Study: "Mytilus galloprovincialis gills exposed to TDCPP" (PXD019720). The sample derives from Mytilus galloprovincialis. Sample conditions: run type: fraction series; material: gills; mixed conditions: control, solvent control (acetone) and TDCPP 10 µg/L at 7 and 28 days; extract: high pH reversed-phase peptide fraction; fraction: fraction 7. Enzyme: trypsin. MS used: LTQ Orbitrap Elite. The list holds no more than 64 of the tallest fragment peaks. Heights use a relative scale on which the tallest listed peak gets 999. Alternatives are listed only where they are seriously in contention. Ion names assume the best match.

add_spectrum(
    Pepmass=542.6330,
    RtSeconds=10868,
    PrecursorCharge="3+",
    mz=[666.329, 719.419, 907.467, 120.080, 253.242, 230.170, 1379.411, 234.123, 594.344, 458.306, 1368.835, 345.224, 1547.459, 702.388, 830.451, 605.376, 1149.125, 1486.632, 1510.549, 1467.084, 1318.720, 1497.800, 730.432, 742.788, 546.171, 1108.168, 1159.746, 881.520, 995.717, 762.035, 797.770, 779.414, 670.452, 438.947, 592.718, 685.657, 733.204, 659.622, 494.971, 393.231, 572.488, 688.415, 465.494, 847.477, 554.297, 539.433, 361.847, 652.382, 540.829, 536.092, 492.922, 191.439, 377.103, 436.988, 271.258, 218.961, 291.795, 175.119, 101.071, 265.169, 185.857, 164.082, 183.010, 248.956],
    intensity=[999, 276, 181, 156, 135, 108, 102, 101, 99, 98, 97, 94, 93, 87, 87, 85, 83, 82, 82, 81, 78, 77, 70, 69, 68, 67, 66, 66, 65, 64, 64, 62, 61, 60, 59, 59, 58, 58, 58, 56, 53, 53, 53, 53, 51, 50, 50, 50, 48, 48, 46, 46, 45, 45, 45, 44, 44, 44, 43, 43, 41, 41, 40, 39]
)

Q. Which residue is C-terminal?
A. Arginine (R).

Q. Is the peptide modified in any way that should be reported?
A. Yes; a TMT 6/10/11-plex tag on the N-terminus.

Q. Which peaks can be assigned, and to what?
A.
175.119 y(1)+ +R
345.224 y(3)+ +GI
458.306 y(4)+ +L
605.376 y(5)+ +F
719.419 y(6)+ +N
847.477 y(7)+ +Q
393.231 b(1)+ +[TMT6plex]-Y
666.329 b(4)+ +ASD
779.414 b(5)+ +L
907.467 b(6)+ +Q
702.388 y(6)-NH3+
830.451 y(7)-NH3+
101.071 Imm-Q
120.080 Imm-F
230.170 tag ion

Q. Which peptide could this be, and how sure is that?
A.
* [TMT6plex]-YASDLQNFLGIR	confident, 99%

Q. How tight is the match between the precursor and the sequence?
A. Calculated m/z 542.6331 implies an error of -0.3 ppm.

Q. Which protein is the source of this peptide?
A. B box-type domain-containing protein (MGAL_10B085314, A0A8B6GPE8), residues 222 to 233; number of other genes with the same peptide: 1.